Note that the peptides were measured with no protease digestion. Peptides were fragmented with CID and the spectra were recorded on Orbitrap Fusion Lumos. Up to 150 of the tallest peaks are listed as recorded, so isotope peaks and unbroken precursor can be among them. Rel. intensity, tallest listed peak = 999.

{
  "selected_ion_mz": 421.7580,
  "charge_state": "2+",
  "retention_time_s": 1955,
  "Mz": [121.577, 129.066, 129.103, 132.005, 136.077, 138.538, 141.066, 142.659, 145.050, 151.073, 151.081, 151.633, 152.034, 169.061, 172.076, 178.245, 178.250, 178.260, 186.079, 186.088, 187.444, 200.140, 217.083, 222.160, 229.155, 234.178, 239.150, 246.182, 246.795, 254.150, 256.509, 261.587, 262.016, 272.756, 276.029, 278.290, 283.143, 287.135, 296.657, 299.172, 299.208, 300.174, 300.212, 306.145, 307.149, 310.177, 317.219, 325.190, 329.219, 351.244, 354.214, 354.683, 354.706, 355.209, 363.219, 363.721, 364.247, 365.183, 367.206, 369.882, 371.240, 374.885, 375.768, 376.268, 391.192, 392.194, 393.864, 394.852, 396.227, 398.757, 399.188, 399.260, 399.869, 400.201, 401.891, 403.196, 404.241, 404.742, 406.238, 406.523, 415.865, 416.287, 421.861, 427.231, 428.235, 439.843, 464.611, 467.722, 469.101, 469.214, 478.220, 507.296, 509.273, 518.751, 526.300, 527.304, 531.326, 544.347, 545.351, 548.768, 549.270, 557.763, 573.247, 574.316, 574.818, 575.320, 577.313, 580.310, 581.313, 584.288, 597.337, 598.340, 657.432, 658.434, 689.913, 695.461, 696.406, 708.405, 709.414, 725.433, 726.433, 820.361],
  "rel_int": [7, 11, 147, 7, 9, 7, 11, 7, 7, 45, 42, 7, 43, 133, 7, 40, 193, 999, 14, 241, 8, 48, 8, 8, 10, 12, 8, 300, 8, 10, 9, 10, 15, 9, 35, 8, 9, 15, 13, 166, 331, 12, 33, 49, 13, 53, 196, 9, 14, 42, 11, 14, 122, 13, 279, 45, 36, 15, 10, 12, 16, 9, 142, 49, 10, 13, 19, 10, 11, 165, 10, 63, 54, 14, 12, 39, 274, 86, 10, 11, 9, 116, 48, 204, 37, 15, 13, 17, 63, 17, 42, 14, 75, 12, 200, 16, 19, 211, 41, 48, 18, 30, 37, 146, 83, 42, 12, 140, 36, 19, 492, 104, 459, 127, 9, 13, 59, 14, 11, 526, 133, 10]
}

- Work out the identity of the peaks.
  - 246.18: y2 +KV
- 317.22: y3 +A
- 416.29: y4 +V
- 544.35: y5 +Q
- 657.43: y6 +L
- 329.22: y6^2
- 186.09: b2 +GQ
- 299.17: b3 +L
- 427.23: b4 +Q
- 526.30: b5 +V
- 597.34: b6 +A
- 725.43: b7 +K
- 363.22: b7^2
- 229.16: y2-NH3
- 299.21: y3-H2O
- 169.06: b2-NH3
- 509.27: b5-NH3
- 580.31: b6-NH3
- 708.41: b7-NH3
- 354.21: b7-H2O^2
- 354.71: b7-NH3^2
- 200.14: internal AK
- 300.17: b3+i
- 300.21: y3-H2O+i
- 355.21: b7-NH3^2+i
- 363.72: b7^2+i
- 428.24: b4+i
- 527.30: b5+i
- 545.35: y5+i
- 581.31: b6-NH3+i
- 598.34: b6+i
- 658.43: y6+i
- 709.41: b7-NH3+i
- 726.43: b7+i

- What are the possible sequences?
  GQLQVAKV
Assignment confidence: confident

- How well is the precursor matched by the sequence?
  The theoretical m/z is 421.7584, which gives an error of -0.8 ppm.

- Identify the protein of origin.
  UPF0696 protein C11orf68 (C11orf68, Q9H3H3), residues 194 to 201.